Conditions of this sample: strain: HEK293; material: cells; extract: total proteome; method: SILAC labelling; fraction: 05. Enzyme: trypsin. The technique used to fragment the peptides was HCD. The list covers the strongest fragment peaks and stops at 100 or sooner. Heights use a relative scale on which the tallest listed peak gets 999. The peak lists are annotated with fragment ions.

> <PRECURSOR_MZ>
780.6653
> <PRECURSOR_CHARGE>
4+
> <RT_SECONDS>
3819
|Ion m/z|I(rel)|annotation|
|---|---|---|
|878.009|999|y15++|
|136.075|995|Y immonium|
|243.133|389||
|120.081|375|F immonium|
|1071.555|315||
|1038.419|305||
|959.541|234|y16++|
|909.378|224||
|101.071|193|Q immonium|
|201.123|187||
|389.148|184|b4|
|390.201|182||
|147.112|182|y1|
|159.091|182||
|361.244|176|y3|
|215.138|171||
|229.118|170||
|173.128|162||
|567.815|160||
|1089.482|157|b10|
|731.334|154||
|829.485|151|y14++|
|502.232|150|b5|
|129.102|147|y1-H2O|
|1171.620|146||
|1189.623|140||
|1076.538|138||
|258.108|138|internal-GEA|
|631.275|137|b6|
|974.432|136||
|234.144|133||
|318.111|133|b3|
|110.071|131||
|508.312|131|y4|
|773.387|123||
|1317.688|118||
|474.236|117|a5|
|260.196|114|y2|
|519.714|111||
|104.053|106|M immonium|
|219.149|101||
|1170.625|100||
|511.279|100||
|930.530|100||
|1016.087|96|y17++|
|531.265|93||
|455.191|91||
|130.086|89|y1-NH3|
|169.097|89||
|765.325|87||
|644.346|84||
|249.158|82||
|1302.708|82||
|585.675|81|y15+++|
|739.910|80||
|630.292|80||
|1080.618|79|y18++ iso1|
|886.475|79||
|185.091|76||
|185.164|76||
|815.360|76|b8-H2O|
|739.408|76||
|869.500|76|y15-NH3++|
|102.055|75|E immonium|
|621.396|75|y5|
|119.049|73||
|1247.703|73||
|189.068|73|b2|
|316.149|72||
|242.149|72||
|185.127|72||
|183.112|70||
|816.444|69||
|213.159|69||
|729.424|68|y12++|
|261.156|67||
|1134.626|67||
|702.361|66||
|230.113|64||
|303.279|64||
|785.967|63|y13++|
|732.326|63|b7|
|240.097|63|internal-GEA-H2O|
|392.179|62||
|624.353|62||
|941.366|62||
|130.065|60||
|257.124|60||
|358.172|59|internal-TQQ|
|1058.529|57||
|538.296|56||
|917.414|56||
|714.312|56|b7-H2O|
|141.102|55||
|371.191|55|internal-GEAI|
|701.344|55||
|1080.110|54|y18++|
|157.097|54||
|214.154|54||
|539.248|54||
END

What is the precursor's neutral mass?
3118.632 Da, i.e. (m/z − 1.00728) × 4.

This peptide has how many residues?
27 residues in total.

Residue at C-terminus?
Residue: lysine (K).

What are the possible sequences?
  MGEAIETTQQLYPSLLERNPNLLFTLK 99%

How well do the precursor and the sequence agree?
Against the calculated m/z of 780.6666, the error is -1.7 ppm.

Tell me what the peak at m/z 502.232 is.
m/z 502.232 is assigned as b5, that is, the first 5 residues (MGEAI), charge 1+.

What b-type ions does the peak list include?
b2, b3, b4, b5, b6, b7 and b10.

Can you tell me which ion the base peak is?
The signal at m/z 878.009 is annotated y15++: the last 15 residues (PSLLERNPNLLFTLK), charge 2+.